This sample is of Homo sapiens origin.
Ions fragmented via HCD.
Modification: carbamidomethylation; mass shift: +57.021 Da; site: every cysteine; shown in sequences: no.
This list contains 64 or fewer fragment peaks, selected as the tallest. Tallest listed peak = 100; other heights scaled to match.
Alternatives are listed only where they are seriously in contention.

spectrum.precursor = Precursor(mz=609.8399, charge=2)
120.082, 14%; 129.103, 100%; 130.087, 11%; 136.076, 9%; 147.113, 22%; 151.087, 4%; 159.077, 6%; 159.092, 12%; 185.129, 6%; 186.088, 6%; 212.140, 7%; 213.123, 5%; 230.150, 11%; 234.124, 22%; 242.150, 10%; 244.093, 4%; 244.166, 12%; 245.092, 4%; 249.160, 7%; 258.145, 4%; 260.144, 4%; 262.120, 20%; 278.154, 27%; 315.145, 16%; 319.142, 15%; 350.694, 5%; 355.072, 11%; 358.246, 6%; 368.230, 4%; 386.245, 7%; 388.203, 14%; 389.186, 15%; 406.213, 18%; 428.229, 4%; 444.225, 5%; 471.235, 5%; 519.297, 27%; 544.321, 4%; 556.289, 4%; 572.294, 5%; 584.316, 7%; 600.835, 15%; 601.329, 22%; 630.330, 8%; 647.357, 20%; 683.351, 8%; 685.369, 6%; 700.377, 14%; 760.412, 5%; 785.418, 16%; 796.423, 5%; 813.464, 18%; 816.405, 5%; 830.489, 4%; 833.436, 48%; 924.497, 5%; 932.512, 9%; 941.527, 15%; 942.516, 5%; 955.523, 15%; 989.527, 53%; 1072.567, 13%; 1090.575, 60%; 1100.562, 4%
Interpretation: KTGVWQIQMK (confidence 99%)
Calculated monoisotopic mass: 1217.6591 Da | Share of listed intensity explained: 76% | Source protein: Renin (REN, P00797) | Protein's organism: Homo sapiens | Measured neutral mass: 1217.665 Da | Stretches of unproven order: none
Fragment matches: 129.103 (y1-18), 1090.575 (y9), 989.527 (y8), 833.436 (y6), 278.154 (y2), 519.297 (y4), 601.329 (prec-17^2), 147.113 (y1), 647.357 (y5), 813.464 (b7), 406.213 (y3), 315.145 (internal WQ), 389.186 (y3-17), 600.835 (prec-18^2), 941.527 (b8), 388.203 (y3-18), 700.377 (b6), 1072.567 (b9), 159.092 (imm. W), 130.087 (y1-17), 230.150 (b2), 242.150 (internal QI), 932.512 (y7), 683.351 (b6-17), 630.330 (y5-17), 386.245 (b4), 212.140 (b2-18), 159.077 (internal TG), 358.246 (a4), 924.497 (b8-17), 213.123 (b2-17), 816.405 (y6-17), 350.694 (b6^2), 444.225 (internal TGVW), 471.235 (internal GVWQ), 556.289 (internal WQIQ), 428.229 (internal WQI), 258.145 (internal TGV), 260.144 (y2-18), 368.230 (b4-18)